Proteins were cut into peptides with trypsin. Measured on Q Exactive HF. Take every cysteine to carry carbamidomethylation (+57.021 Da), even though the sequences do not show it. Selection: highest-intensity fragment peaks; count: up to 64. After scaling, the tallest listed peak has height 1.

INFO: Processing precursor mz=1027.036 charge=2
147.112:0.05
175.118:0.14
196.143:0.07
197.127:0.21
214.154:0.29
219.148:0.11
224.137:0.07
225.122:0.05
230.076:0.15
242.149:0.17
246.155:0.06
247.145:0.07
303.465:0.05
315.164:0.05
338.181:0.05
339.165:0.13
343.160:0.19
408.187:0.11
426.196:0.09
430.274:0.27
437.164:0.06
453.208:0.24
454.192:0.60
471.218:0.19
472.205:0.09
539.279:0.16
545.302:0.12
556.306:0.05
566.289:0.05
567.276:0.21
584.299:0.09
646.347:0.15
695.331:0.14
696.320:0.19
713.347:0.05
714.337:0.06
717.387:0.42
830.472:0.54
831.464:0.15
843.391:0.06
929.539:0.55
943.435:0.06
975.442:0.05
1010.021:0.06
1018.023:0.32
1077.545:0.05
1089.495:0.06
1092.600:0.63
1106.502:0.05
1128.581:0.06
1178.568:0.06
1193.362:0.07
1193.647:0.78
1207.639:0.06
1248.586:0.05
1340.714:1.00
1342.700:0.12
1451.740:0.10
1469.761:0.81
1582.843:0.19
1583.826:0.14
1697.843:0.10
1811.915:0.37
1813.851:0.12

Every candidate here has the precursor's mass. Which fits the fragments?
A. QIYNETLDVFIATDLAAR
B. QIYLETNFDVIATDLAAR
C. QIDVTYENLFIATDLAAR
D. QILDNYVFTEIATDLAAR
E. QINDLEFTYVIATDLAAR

Option E: QINDLEFTYVIATDLAAR.

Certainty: 0.99
Ion assignments:
ion	m/z
y1+	175.12
a2+	214.15
b2-H2O+	224.14
b2-NH3+	225.12
internal ND	230.08
b2+	242.15
y2+	246.16
b3-H2O+	338.18
b3-NH3+	339.17
internal IND	343.16
y4+	430.27
b4-H2O+	453.21
b4-NH3+	454.19
b4+	471.22
internal NDLE	472.21
y5+	545.30
a5+	556.31
b5-H2O+	566.29
b5-NH3+	567.28
b5+	584.30
y6+	646.35
b6-H2O+	695.33
b6-NH3+	696.32
b6+	713.35
y7+	717.39
y8+	830.47
b7-NH3+	843.39
y9+	929.54
p-H2O++	1018.02
y10+	1092.60
b9-H2O+	1106.50
y11+	1193.65
y12+	1340.71
y13-H2O+	1451.74
y13+	1469.76
y14+	1582.84
y16+	1811.92